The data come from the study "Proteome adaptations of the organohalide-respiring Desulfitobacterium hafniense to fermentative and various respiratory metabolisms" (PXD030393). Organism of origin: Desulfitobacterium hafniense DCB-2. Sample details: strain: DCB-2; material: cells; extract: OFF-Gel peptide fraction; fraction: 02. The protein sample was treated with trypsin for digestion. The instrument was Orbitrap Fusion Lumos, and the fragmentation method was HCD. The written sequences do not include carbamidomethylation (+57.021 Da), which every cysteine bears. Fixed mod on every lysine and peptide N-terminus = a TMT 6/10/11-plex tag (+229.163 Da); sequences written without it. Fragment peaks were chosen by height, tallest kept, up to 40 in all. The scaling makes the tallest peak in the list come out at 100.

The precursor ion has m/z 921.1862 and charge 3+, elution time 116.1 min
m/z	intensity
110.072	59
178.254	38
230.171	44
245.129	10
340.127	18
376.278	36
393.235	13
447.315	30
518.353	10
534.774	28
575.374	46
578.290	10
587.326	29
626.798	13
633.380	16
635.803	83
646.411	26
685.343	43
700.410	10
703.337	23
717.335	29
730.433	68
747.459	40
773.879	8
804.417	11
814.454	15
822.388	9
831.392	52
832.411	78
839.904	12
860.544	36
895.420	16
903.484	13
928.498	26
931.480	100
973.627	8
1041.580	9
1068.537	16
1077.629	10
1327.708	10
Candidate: EIDINNLTQGLPFPLHPGAEK
ID confidence: very strong
Mods: only the fixed ones
Elemental formula: C120[13C]8H203N29[15N]2O36
Share of listed intensity explained: 29%
Bond coverage: 10 of 20
Organism: Desulfitobacterium hafniense
Observed mass: 2760.537 Da
Peak identities: immonium H 110.072, cleaved tag 230.171, y1 376.278, b3 587.326, y4 633.380, b4 700.410, y5 730.433, b5 814.454, b6 928.498, b7 1041.580, y8 1077.629, b10 1327.708